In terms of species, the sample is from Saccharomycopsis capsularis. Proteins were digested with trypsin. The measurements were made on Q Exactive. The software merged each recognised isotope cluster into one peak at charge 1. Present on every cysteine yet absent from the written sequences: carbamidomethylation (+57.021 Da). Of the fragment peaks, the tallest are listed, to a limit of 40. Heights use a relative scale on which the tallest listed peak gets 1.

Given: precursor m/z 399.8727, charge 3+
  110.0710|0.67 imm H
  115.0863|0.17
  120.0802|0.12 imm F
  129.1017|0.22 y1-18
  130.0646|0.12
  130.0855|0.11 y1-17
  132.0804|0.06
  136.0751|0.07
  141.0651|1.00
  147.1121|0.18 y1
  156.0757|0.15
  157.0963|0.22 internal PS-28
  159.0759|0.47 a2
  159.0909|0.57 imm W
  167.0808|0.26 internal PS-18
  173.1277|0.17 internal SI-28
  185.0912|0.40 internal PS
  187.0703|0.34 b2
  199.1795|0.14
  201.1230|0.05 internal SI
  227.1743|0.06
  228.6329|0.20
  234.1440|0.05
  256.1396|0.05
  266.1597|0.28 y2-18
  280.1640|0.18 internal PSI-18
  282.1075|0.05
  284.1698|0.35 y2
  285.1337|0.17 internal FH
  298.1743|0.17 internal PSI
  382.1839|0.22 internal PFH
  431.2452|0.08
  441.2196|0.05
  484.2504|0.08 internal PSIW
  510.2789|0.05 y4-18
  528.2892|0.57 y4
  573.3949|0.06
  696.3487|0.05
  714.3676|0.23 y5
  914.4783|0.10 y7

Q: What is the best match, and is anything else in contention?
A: ADPSIWPFHK
Posterior probability: 99%

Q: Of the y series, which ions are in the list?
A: y1, y2, y4, y5 and y7.